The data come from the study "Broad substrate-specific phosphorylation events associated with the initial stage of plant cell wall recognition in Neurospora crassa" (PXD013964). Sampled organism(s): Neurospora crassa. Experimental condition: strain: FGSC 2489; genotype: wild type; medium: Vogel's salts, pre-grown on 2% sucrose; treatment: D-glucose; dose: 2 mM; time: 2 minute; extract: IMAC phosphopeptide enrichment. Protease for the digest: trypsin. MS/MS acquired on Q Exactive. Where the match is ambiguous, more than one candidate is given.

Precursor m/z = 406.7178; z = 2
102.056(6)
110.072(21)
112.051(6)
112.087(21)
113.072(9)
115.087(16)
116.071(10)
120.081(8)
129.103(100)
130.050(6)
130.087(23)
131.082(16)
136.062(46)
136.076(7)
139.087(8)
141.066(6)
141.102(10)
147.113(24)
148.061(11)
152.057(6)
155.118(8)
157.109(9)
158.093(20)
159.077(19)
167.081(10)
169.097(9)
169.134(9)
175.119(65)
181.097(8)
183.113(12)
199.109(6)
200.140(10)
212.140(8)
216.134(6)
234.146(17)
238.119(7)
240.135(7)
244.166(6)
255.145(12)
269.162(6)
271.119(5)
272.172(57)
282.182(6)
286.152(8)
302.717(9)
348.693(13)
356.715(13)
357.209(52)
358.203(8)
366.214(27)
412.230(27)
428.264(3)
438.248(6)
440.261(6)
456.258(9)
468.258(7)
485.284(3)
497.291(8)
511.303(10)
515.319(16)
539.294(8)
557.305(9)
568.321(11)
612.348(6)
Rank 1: TEAAAPPR
Assignment confidence: 0.70
Lower-ranked matches: EATGAHVK, 0.10
Another sequence also explains some of the peaks.
Fragment matches under the best match: y1 175.119 | y2 272.172 | y4 440.261 | y5 511.303 | y1-H2O 157.109 | y1-NH3 158.093 | y2-NH3 255.145 | E immonium 102.056 | R-NH3 immonium 112.087